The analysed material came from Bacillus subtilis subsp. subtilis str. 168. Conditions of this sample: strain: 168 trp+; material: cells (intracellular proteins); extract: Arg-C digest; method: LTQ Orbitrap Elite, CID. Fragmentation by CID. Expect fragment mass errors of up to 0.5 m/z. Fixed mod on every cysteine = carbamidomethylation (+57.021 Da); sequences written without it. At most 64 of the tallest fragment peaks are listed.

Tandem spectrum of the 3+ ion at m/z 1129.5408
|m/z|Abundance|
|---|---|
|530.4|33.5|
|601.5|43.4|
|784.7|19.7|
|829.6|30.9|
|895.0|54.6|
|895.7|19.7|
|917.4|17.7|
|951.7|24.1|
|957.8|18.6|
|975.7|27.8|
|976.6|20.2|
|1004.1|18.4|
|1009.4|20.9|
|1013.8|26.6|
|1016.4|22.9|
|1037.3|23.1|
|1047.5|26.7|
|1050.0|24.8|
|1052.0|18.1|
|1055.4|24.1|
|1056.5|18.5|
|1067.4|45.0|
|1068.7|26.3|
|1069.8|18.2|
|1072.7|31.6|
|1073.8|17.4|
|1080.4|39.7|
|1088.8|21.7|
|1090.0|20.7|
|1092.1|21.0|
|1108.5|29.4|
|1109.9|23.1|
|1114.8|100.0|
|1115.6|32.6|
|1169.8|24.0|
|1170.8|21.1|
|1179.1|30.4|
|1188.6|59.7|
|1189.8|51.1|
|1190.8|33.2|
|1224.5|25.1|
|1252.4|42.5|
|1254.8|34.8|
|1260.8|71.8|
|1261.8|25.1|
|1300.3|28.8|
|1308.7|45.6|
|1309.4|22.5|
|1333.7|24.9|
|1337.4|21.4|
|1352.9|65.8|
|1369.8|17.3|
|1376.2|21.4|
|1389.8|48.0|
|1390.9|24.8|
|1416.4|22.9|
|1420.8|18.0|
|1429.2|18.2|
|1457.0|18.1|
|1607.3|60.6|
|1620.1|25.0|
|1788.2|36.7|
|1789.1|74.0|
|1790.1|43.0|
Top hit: SDLLQDVNQQLDQTANTLESTDQDIANQIR, 90%
Chemical formula: C138H228N42O57; Calculated monoisotopic mass: 3385.6233 Da; Precursor mass error: -6.7 ppm; Backbone bonds with an ion: 12 of 29; Source protein: Protein YukE (yukE, C0SP85); Position in protein: 67-96; Peptide ends: one end was not made by the enzyme
Peak identities: 1789.1 y16, 1260.8 y11, 895.0 y16 2+, 1389.8 y12, 1308.7 y23 2+, 1067.4 y19 2+, 601.5 y5, 1790.1 y16 M+1, 1254.8 b11, 530.4 y4, 1072.7 y9, 829.6 y7, 1261.8 y11 M+1, 1390.9 y12 M+1, 1055.4 b19-H2O 2+, 1337.4 b24 2+, 1009.4 y18 2+, 957.8 y8, 1429.2 b26 2+, 1073.8 y9 M+1, 1369.8 b12